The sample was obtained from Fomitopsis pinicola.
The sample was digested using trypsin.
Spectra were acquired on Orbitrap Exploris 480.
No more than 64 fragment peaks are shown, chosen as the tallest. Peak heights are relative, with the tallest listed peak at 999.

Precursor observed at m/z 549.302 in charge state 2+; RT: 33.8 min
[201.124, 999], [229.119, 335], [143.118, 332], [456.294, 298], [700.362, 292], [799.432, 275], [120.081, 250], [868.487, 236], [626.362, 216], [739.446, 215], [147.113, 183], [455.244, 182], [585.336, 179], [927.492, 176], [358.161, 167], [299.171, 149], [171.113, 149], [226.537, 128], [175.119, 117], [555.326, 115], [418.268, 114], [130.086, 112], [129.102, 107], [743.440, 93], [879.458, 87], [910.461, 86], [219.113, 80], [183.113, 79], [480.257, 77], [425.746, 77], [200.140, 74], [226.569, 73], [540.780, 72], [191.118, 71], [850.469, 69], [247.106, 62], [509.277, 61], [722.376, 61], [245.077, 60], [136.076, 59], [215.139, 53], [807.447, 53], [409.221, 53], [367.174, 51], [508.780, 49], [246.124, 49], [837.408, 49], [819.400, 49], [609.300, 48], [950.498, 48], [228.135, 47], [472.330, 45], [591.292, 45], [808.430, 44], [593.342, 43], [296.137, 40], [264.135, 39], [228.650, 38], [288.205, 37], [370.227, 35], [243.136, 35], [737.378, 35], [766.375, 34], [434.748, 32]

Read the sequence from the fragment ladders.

The precursor ion at m/z 549.302 carries charge 2+, so its neutral mass is 1096.589 Da.

y series, C-terminal end first, starting from the mass of water plus a proton (19.018):
y1 175.119: +156.101 = R
y2 288.205: +113.086 = L/I
y4 456.294: +168.089 = possibly A + P (order not shown)
y5 585.336: +129.042 = E
y6 700.362: +115.026 = D
y7 799.432: +99.070 = V
y8 927.492: +128.060 = Q
The gap from the last y ion to the whole peptide (MH+) is 170.10, which corresponds to possibly A + V, or G + L/I (order not shown)

The b series goes from the N-terminus, and its starting value is a proton (1.007):
b2 171.113: +170.106 = possibly A + V, or G + L/I (order not shown)
b3 299.171: +128.058 = Q

From these steps alone: <gap 170.106>QVDE<gap 168.089>LR. Read L as L or I.

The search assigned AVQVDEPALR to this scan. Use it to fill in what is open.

- AV: calculated 170.106, observed 170.106
- PA: calculated 168.090, observed 168.089
Whole peptide: calculated 1096.588 Da, measured 1096.589.

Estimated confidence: secure, 99%
Assigned peaks: 175.119 -> y1, 288.205 -> y2, 456.294 -> y4, 585.336 -> y5, 700.362 -> y6, 799.432 -> y7, 927.492 -> y8, 171.113 -> b2, 299.171 -> b3, 910.461 -> y8-NH3, 455.244 -> y8-H2O^2, 143.118 -> a2
Apparently also in the isolation window: DLELAHSAIK [z=2] - 147.113 -> y1, 229.119 -> b2, 358.161 -> b3, 418.268 -> y4, 555.326 -> y5, 626.362 -> y6, 739.446 -> y7, 766.375 -> b7, 837.408 -> b8, 868.487 -> y8, 950.498 -> b9